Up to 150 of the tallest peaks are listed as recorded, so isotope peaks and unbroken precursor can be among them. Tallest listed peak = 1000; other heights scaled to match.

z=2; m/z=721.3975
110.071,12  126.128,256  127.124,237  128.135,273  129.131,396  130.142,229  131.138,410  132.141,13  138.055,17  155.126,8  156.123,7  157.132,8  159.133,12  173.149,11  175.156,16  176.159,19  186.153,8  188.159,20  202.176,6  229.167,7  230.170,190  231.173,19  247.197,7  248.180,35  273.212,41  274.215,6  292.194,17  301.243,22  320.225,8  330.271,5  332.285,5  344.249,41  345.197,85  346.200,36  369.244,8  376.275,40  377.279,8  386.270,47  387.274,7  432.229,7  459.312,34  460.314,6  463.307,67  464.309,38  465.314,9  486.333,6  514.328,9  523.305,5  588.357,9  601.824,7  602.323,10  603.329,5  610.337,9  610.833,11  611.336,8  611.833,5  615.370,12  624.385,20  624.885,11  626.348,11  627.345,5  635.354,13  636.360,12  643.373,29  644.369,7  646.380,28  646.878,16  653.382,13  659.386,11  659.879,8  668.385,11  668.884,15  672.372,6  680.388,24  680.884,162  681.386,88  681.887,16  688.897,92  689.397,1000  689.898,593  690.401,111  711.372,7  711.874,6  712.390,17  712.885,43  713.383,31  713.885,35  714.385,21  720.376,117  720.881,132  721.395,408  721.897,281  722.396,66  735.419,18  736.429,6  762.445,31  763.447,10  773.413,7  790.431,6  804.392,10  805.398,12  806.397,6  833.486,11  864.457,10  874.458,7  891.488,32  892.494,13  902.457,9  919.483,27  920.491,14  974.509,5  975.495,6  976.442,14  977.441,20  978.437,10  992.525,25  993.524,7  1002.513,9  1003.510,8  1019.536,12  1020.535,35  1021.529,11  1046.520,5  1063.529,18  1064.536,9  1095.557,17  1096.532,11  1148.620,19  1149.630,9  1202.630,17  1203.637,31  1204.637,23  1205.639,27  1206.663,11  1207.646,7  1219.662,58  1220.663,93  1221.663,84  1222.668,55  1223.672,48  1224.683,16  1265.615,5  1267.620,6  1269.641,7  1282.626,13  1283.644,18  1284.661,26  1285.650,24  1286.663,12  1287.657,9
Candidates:
  [+229.1629]-RQEFEM[+15.9949]K[+229.1629], strong
Formula: C57[13C]8H106N14[15N]2O18S
Theoretical neutral mass: 1440.7801 Da
Bonds covered: 6 of 6
Protein: Alpha-2-macroglobulin (A2M, Q7SIH1)
Position in protein: 313-319
Protein's organism: Bos taurus
Neutral mass: 1440.780 Da
Order not fixed by the main ion series: none
Fragment ions: reporter ion (126.128) | reporter ion (127.124) | reporter ion (128.135) | reporter ion (129.131) | reporter ion (130.142) | reporter ion (131.138) | reporter ion M+1 (132.141) | whole tag (230.170) | whole tag M+1 (231.173) | y1 (376.275) | y1 M+1 (377.279) | b1 (386.270) | b1 M+1 (387.274) | y2-CH4SO (459.312) | y2-CH4SO M+1 (460.314) | a2 (486.333) | b2 (514.328) | y2 (523.305) | y3-CH4SO (588.357) | a3 (615.370) | b3-NH3 (626.348) | b3 (643.373) | p-CH4SO++ (689.397) | p-CH4SO++ M+1 (689.898) | p-CH4SO++ M+2 (690.401) | p-H2O++ (712.390) | p-NH3++ (712.885) | p-NH3++ M+1 (713.383) | p-NH3++ M+2 (713.885) | p-NH3++ M+3 (714.385) | p++ (721.395) | p++ M+1 (721.897) | p++ M+2 (722.396) | y4-CH4SO (735.419) | y4-CH4SO M+1 (736.429) | a4 (762.445) | a4 M+1 (763.447) | b4-NH3 (773.413) | b4 (790.431) | a5 (891.488) | a5 M+1 (892.494) | b5-NH3 (902.457) | b5 (919.483) | b5 M+1 (920.491) | y6-CH4SO (992.525) | y6-CH4SO M+1 (993.524)

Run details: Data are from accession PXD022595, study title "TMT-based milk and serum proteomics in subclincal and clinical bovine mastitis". Sample: Bos taurus. Sample details: material: serum. The proteins had been digested by trypsin. Instrument | Q Exactive.